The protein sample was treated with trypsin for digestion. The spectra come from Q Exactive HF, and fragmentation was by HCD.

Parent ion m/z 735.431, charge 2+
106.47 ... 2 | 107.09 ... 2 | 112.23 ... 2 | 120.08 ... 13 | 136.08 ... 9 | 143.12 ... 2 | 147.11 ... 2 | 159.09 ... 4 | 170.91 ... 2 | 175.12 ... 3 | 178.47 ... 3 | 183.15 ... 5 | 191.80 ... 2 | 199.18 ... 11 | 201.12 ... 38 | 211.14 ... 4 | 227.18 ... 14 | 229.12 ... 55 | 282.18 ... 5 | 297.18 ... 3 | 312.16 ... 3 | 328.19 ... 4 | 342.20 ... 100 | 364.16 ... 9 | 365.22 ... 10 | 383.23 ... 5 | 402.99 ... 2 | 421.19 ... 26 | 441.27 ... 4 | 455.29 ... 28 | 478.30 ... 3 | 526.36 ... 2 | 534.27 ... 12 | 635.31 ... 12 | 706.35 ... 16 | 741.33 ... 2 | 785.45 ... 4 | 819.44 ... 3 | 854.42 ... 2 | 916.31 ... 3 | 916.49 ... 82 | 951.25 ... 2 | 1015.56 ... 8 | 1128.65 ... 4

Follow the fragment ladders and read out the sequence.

Neutral precursor mass: 1468.847 Da, from m/z 735.431 at charge 2+.

Beginning at water plus a proton (19.018), read the y ions from the C-terminus:
y1 147.11: +128.09 = K
y3 364.16: +217.05 = possibly C(+57.02) + G
y4 421.19: +57.03 = G
y5 534.27: +113.08 = L/I
y6 635.31: +101.04 = T
y7 706.35: +71.04 = A
y8 819.44: +113.09 = L/I
y9 916.49: +97.05 = P
y10 1015.56: +99.07 = V
y11 1128.65: +113.09 = L/I
Step from the last y ion to MH+: 341.20 = a stretch of undetermined residues

b ions read from the N-terminal end; the starting point is a proton (1.007):
b2 229.12: +228.11 = possibly D + L/I, or E + V, or M + P
b3 342.20: +113.08 = L/I
b4 455.29: +113.09 = L/I

That gives [gap 228.11]LLVPLATLG[gap 217.05]K; these steps do not settle the rest. Read L as L or I.

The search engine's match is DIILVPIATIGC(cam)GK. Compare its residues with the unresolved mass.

DI weighs 228.111, for the gap of 228.11.
C(cam)G weighs 217.052, for the gap of 217.05.
The whole peptide comes to 1468.832 Da, against 1468.847 measured.

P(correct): 90%
Identified fragments:
342.20 b3
916.49 y9
229.12 b2
201.12 a2
455.29 b4
421.19 y4
706.35 y7
227.18 II internal
635.31 y6
534.27 y5
199.18 II-CO internal
364.16 y3
1015.56 y10
383.23 PIAT internal
183.15 PI-CO internal
282.18 PIA internal
1128.65 y11
211.14 PI internal
819.44 y8
147.11 y1